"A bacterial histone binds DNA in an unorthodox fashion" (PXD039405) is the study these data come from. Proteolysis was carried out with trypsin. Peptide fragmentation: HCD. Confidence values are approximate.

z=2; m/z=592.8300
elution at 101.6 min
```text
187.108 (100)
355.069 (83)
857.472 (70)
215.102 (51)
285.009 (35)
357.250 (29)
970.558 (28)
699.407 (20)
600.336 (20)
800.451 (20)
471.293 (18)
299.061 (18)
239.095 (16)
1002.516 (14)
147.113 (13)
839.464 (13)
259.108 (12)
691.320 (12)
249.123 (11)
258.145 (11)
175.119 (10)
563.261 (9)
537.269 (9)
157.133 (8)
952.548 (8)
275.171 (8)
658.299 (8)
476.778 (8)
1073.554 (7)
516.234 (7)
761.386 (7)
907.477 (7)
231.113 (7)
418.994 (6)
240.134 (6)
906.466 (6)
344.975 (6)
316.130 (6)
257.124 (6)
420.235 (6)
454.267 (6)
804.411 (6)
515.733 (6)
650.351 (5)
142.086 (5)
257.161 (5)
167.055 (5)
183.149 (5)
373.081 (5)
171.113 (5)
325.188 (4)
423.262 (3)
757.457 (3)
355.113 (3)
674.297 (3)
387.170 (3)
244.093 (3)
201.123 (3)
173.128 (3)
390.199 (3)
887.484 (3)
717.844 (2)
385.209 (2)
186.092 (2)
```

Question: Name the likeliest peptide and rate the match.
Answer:
1. DVLGTVENPIK | very high, 99%

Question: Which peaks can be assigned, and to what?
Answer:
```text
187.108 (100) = a2
355.069 (83) = n/a
857.472 (70) = y8
215.102 (51) = b2
285.009 (35) = n/a
357.250 (29) = y3
970.558 (28) = y9
699.407 (20) = y6
600.336 (20) = y5
800.451 (20) = y7
471.293 (18) = y4
299.061 (18) = n/a
239.095 (16) = n/a
1002.516 (14) = n/a
147.113 (13) = y1
839.464 (13) = y8-H2O
259.108 (12) = n/a
691.320 (12) = n/a
249.123 (11) = n/a
258.145 (11) = int. GTV
175.119 (10) = n/a
563.261 (9) = n/a
537.269 (9) = n/a
157.133 (8) = n/a
952.548 (8) = y9-H2O
275.171 (8) = n/a
658.299 (8) = n/a
476.778 (8) = y9-H2O^2+
1073.554 (7) = n/a
516.234 (7) = n/a
761.386 (7) = n/a
907.477 (7) = n/a
231.113 (7) = n/a
418.994 (6) = n/a
240.134 (6) = int. GTV-H2O
906.466 (6) = n/a
344.975 (6) = n/a
316.130 (6) = n/a
257.124 (6) = n/a
420.235 (6) = y8-H2O^2+
454.267 (6) = y4-NH3
804.411 (6) = n/a
515.733 (6) = n/a
650.351 (5) = n/a
142.086 (5) = n/a
257.161 (5) = n/a
167.055 (5) = n/a
183.149 (5) = n/a
373.081 (5) = n/a
171.113 (5) = int. LG
325.188 (4) = int. NPI
423.262 (3) = n/a
757.457 (3) = n/a
355.113 (3) = n/a
674.297 (3) = n/a
387.170 (3) = n/a
244.093 (3) = int. EN
201.123 (3) = int. TV
173.128 (3) = int. TV-CO
390.199 (3) = n/a
887.484 (3) = n/a
717.844 (2) = n/a
385.209 (2) = b4
186.092 (2) = n/a
```
Likely also present: EFGAQLFDQK (2+, m/z 591.79): y2 275.17 | y3 390.20 | y4 537.27 | y5 650.35 | y8 906.47